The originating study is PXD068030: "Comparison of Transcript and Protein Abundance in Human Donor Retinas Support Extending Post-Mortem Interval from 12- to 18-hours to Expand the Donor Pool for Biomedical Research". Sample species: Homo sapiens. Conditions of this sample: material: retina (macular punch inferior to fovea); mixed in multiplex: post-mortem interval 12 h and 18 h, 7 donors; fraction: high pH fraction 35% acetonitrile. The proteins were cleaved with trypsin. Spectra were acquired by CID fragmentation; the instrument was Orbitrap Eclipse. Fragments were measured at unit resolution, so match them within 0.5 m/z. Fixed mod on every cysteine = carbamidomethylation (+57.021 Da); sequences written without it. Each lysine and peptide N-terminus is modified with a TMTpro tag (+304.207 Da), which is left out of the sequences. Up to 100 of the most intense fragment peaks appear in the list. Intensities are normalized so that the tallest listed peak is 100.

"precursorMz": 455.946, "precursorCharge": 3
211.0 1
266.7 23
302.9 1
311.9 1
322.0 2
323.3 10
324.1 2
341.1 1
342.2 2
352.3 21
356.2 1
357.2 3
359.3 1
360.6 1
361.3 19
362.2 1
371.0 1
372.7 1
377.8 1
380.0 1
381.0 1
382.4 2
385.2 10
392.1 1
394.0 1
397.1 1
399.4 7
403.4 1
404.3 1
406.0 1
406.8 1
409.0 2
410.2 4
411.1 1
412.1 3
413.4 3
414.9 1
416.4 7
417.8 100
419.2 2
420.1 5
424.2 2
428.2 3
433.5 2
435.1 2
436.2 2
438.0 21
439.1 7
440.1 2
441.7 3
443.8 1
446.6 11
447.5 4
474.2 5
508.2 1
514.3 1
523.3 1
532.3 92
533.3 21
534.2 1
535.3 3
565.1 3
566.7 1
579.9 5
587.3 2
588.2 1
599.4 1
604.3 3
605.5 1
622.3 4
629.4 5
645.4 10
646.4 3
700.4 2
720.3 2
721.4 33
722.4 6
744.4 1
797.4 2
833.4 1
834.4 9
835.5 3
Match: MVSVLPIFR (99%)
Elemental formula: C58[13C]7H109N13[15N]2O14S | Theoretical neutral mass: 1364.8175 Da | Cleavages seen: 4 of 8 | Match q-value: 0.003 | From protein: NHL repeat-containing protein 2 (NHLRC2, Q8NBF2) | Location: 565-573 | Protein's organism: Homo sapiens | Neutral mass: 1364.816 Da | Order not shown by the fragments: M1-V2, P6-R9
Marked peaks: 266.7 y4++ | 323.3 y5++ | 352.3 b4-H2O++ | 361.3 b4++ | 416.4 y7++ | 417.8 b5++ | 532.3 y4 | 533.3 y4 13C | 535.3 b2 | 604.3 b3-H2O | 605.5 b3-H2O 13C | 622.3 b3 | 645.4 y5 | 646.4 y5 13C | 721.4 b4 | 722.4 b4 13C | 834.4 b5 | 835.5 b5 13C